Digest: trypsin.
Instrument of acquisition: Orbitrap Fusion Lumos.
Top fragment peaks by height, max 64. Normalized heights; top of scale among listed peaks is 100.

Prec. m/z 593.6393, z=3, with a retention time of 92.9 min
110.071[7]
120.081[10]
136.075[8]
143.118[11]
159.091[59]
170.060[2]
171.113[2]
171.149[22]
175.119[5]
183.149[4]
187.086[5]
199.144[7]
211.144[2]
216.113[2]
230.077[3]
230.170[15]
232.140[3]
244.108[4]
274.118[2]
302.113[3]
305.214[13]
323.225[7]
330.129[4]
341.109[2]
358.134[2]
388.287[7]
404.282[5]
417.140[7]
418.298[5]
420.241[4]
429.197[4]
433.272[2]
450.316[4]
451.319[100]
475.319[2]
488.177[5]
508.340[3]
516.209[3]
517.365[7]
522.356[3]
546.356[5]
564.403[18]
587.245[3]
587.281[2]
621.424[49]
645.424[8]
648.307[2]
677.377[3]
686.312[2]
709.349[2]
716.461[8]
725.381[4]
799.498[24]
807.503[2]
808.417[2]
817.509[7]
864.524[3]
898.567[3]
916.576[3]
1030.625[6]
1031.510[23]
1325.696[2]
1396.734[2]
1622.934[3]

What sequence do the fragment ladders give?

The precursor has m/z 593.6393 and charge 3+, which gives a neutral mass of 1777.896 Da.

y series | from C-terminus | start H2O + H+ (19.018):
y1 451.319: +432.301 = K(+304.21)
y2 564.403: +113.084 = L/I
y3 621.424: +57.021 = G
y4 807.503: +186.079 = W
y5 864.524: +57.021 = G
From the last y ion to the whole peptide (MH+): 914.38 = a gap of unknown composition

The b ions, taken from the N-terminus, build up from a proton (1.007):
b2 199.144: +198.137 = a mass that would fit V + V
b4 429.197: +230.053 = a mass that would fit D + D
b6 686.312: +257.115 = possibly A + W, or E + Q (order not shown)

From b 686.312, y 864.524 and the neutral mass: 229.07 = possibly D + N (order not shown)

Combined: {198.137}{230.053}{257.115}{229.07}GWGLK(+304.21). These steps give only the mass of each gap. I and L are not distinguished.

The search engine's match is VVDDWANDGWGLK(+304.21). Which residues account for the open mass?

VV accounts for the 198.137 gap (calc. 198.137).
DD accounts for the 230.053 gap (calc. 230.054).
WA accounts for the 257.115 gap (calc. 257.116).
ND accounts for the 229.07 gap (calc. 229.070).
Its calculated mass is 1777.896 Da, and the precursor gives 1777.896.

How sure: near certain, 99%
Ions assigned: y1 (451.32), immonium W (159.09), y3 (621.42), a2 (171.15), y2 (564.40), cleaved tag (305.21), GL-CO internal (143.12), b2 (199.14), DDW internal (417.14), DDWA internal (488.18), VDD internal (330.13), b4 (429.20), GW internal (244.11), DW internal (302.11), ND internal (230.08), y5 (864.52), VDDW internal (516.21), GL internal (171.11), y4 (807.50), DW-CO internal (274.12), GW-CO internal (216.11), b6 (686.31), ANDG internal (358.13)